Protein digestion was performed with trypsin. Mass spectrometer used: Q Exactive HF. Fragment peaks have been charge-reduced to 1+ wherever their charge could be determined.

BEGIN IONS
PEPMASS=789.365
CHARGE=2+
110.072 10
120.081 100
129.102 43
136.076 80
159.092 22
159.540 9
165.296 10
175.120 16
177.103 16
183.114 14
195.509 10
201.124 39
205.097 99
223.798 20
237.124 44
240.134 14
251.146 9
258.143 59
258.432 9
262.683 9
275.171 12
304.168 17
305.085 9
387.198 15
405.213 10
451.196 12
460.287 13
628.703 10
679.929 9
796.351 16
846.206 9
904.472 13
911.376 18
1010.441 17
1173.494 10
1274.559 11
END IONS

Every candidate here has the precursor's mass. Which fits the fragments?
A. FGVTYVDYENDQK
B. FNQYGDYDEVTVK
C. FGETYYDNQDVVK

A, sequence FGVTYVDYENDQK. Matches (b and y ions) = 9 for A, 0 for B and 1 for C.

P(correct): 90%
Ion assignments:
Imm-F	120.081
b2+	205.097
Imm-Y	136.076
y2-NH3+	258.143
y1-H2O+	129.102
int(VT)	201.124
y7+	911.376
y8+	1010.441
b3+	304.168
a2+	177.103
y6+	796.351
b4-H2O+	387.198
int(VT-H2O)	183.114
y2+	275.171
y10+	1274.559
y9+	1173.494
b4+	405.213